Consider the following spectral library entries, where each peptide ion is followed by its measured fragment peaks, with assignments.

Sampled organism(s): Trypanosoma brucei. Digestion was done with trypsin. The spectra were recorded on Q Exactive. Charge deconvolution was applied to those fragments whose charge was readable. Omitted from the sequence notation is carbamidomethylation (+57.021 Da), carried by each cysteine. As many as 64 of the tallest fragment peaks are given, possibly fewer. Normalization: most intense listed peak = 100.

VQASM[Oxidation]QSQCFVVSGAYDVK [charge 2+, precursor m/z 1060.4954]
- (101.307; 5)
- (104.706; 5)
- (110.736; 5)
- (130.258; 6)
- (130.388; 5)
- (136.075; 5) (imm. Y)
- (138.055; 11)
- (147.113; 5) (y1)
- (172.803; 5)
- (211.109; 7) (b2-NH3)
- (228.134; 42) (b2)
- (246.182; 13) (y2)
- (291.691; 6)
- (299.172; 12) (b3)
- (361.209; 8) (y3)
- (363.133; 9) (int(SM[Oxidation]Q))
- (482.961; 6)
- (511.854; 6)
- (524.272; 15) (y4)
- (652.329; 9) (y6)
- (661.303; 15) (b6)
- (713.609; 6)
- (739.361; 100) (y7)
- (832.871; 17)
- (833.041; 10)
- (838.426; 47) (y8)
- (850.370; 7)
- (860.499; 9)
- (919.089; 18)
- (937.503; 12) (y9)
- (944.826; 53)
- (1245.606; 8)
- (1383.357; 7)
Confidence in the match: 0.99

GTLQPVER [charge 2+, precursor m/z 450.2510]
- (101.072; 6) (imm. Q)
- (102.055; 1) (imm. E)
- (110.072; 4)
- (113.071; 3)
- (119.050; 2)
- (120.081; 9)
- (129.066; 1)
- (129.103; 3)
- (131.082; 4) (a2)
- (131.118; 7)
- (136.076; 21)
- (141.066; 3) (b2-H2O)
- (147.113; 1)
- (159.076; 5) (b2)
- (169.134; 2) (int(PV-CO))
- (175.119; 12) (y1)
- (181.097; 3)
- (187.144; 2)
- (191.119; 1)
- (195.075; 1)
- (197.129; 3) (int(PV))
- (204.135; 1)
- (207.113; 2)
- (212.103; 2)
- (225.124; 2)
- (226.119; 2) (int(QP))
- (226.155; 3)
- (237.124; 1)
- (242.150; 11) (int(LQ))
- (254.150; 18) (b3-H2O)
- (269.125; 5)
- (271.176; 1)
- (272.160; 2) (b3)
- (283.145; 2)
- (287.135; 2) (y2-NH3)
- (289.187; 4)
- (304.162; 3) (y2)
- (326.173; 1) (int(PVE))
- (341.193; 1)
- (368.194; 2)
- (382.210; 2) (b4-H2O)
- (385.725; 3)
- (403.231; 2) (y3)
- (482.271; 1) (y4-H2O)
- (483.257; 5) (y4-NH3)
- (500.283; 100) (y4)
- (559.282; 4)
- (610.332; 12) (y5-H2O)
- (611.317; 12) (y5-NH3)
- (628.342; 19) (y5)
- (657.405; 1)
- (658.356; 1)
- (673.384; 2)
- (724.398; 1) (y6-NH3)
- (741.425; 11) (y6)
Confidence in the match: 0.99

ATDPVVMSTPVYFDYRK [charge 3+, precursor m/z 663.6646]
- (100.076; 10)
- (101.072; 9)
- (102.056; 11)
- (110.072; 17)
- (120.081; 40) (imm. F)
- (129.103; 34) (y1-H2O)
- (130.087; 11) (y1-NH3)
- (136.076; 94) (imm. Y)
- (145.097; 14) (a2)
- (147.113; 15) (y1)
- (155.082; 25) (b2-H2O)
- (159.092; 12)
- (169.134; 41) (int(PV-CO))
- (171.077; 8) (int(ST-H2O))
- (173.092; 12) (b2)
- (173.130; 9)
- (175.119; 25)
- (181.098; 17)
- (189.087; 7) (int(ST))
- (197.129; 45) (int(PV))
- (199.072; 7)
- (201.124; 11)
- (203.122; 7)
- (207.113; 9)
- (213.087; 10) (int(DP))
- (214.156; 7)
- (215.139; 9)
- (270.109; 15) (b3-H2O)
- (292.129; 11)
- (296.198; 21) (int(PVV))
- (312.156; 19) (int(DPV))
- (401.181; 8)
- (411.227; 8) (int(DPVV))
- (466.278; 31) (y3)
- (500.244; 7)
- (522.315; 13)
- (541.371; 18)
- (560.278; 12)
- (573.335; 6)
- (597.308; 8)
- (607.401; 8)
- (615.315; 6) (int(PVVMST))
- (640.439; 7)
- (679.392; 26)
- (728.375; 20) (y5)
- (732.445; 44)
- (847.472; 13)
- (852.440; 21)
- (891.439; 42) (y6)
- (946.474; 10)
- (959.469; 7) (y16²⁺)
- (964.535; 13)
- (965.529; 21)
- (1010.521; 7)
- (1076.536; 14)
- (1087.559; 100) (y8)
- (1188.585; 9)
- (1275.641; 19) (y10)
- (1306.747; 15)
- (1406.675; 20) (y11)
- (1406.696; 8)
- (1407.651; 6)
- (1505.762; 23)
- (1701.868; 25) (y14)
Confidence in the match: 0.99

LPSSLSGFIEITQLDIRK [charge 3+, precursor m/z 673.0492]
- (101.072; 10) (imm. Q)
- (102.056; 21) (imm. E)
- (104.054; 12)
- (110.072; 17)
- (112.076; 9)
- (120.081; 61) (imm. F)
- (129.103; 39) (y1-H2O)
- (130.066; 14)
- (130.086; 10) (y1-NH3)
- (136.076; 26)
- (143.119; 11)
- (147.113; 13) (y1)
- (157.134; 8)
- (159.092; 15)
- (169.134; 29)
- (173.129; 29)
- (175.119; 34)
- (183.113; 12)
- (183.150; 9) (a2)
- (185.165; 8)
- (187.145; 11)
- (197.129; 25)
- (199.180; 13)
- (200.140; 12) (y3-NH3²⁺)
- (201.124; 31)
- (211.145; 10) (b2)
- (215.140; 11)
- (228.135; 8)
- (229.119; 19)
- (243.134; 10)
- (290.146; 14)
- (301.187; 9)
- (310.214; 8)
- (314.118; 15)
- (343.161; 8)
- (385.190; 8)
- (416.298; 18) (y3)
- (432.256; 8)
- (579.328; 21)
- (612.408; 10)
- (624.292; 18)
- (644.406; 11) (y5)
- (692.408; 8)
- (737.381; 38)
- (772.458; 8) (y6)
- (789.412; 12) (b8)
- (821.446; 22)
- (840.426; 9)
- (873.522; 24) (y7)
- (904.001; 10) (y16²⁺)
- (904.493; 12)
- (920.453; 9)
- (933.507; 100)
- (1115.630; 11) (y9)
- (1121.591; 9)
- (1121.605; 15)
- (1234.679; 11)
- (1235.662; 8)
- (1292.624; 17)
- (1519.841; 13) (y13)
- (1904.040; 13) (y17)
- (2083.200; 8)
- (2196.285; 12)
- (2572.413; 10)
Confidence in the match: 0.99

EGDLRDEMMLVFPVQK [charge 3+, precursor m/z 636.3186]
- (101.071; 8) (imm. Q)
- (102.055; 17) (a1)
- (104.053; 46) (imm. M)
- (109.281; 3)
- (110.071; 4)
- (120.073; 4)
- (120.081; 77) (imm. F)
- (129.066; 4)
- (129.102; 15) (y1-H2O)
- (130.050; 3)
- (130.066; 7)
- (130.087; 10) (y1-NH3)
- (133.086; 6)
- (134.643; 3)
- (136.076; 44)
- (141.102; 3)
- (147.113; 24) (y1)
- (159.077; 10) (a2)
- (159.092; 17)
- (169.134; 5)
- (170.059; 8)
- (173.129; 7)
- (175.119; 20)
- (183.113; 5)
- (183.149; 6)
- (185.130; 5)
- (185.165; 23) (int(LV-CO))
- (200.140; 6) (int(VQ-CO))
- (201.124; 6)
- (213.159; 7) (int(LV))
- (217.136; 7) (int(ML-CO))
- (228.134; 59) (int(VQ))
- (243.110; 3)
- (245.130; 6) (int(ML))
- (257.161; 10) (y2-H2O)
- (258.145; 18) (y2-NH3)
- (275.172; 19) (y2)
- (284.123; 10)
- (325.187; 15) (int(PVQ))
- (365.187; 4)
- (435.703; 3)
- (463.547; 4)
- (471.294; 100) (y4)
- (493.489; 3)
- (545.272; 6)
- (589.292; 4)
- (618.363; 77) (y5)
- (644.442; 4)
- (693.360; 7)
- (717.429; 48) (y6)
- (776.348; 7)
- (797.345; 22) (b7-H2O)
- (800.529; 4)
- (801.472; 4)
- (815.354; 20) (b7)
- (830.513; 21) (y7)
- (897.578; 83)
- (928.374; 16)
- (930.398; 4)
- (946.393; 29) (b8)
- (947.384; 12)
- (1059.422; 20) (b9-H2O)
- (1077.429; 37) (b9)
- (1190.507; 9)
Confidence in the match: 0.99

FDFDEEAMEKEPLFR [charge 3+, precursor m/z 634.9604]
- (101.072; 4)
- (102.056; 5) (imm. E)
- (104.053; 4) (imm. M)
- (110.072; 9)
- (120.081; 100) (imm. F)
- (129.103; 10)
- (136.076; 29)
- (143.118; 23)
- (147.113; 7)
- (157.134; 4)
- (158.093; 4) (y1-NH3)
- (169.134; 12)
- (171.113; 6)
- (175.119; 23) (y1)
- (185.165; 6)
- (187.144; 4)
- (191.119; 7)
- (197.129; 4)
- (199.180; 4)
- (201.124; 4)
- (215.140; 5)
- (217.098; 13)
- (233.165; 7)
- (235.108; 21) (a2)
- (245.076; 4) (int(DE))
- (249.160; 11)
- (263.103; 20) (b2)
- (295.144; 4)
- (317.194; 7)
- (322.182; 4)
- (389.250; 4)
- (430.278; 10)
- (520.294; 12)
- (531.326; 21)
- (532.326; 29) (y4)
- (589.284; 11)
- (643.354; 15) (y5-H2O)
- (644.419; 20)
- (661.367; 14) (y5)
- (676.388; 4)
- (746.465; 6)
- (747.347; 7) (y12²⁺)
- (789.468; 9) (y6)
- (790.456; 3)
- (864.387; 4)
- (872.461; 4)
- (878.405; 6) (y14²⁺)
- (894.472; 5)
- (901.552; 6)
- (918.510; 8) (y7)
- (973.539; 5)
- (1008.538; 6)
- (1049.547; 11) (y8)
- (1120.583; 13) (y9)
- (1143.504; 7)
- (1228.600; 3)
- (1249.638; 7) (y10)
- (1378.669; 7) (y11)
- (1463.695; 16)
- (1494.704; 7)
- (1518.640; 5)
- (1624.821; 6)
- (1640.762; 23) (y13)
- (1756.780; 6)
Confidence in the match: 0.99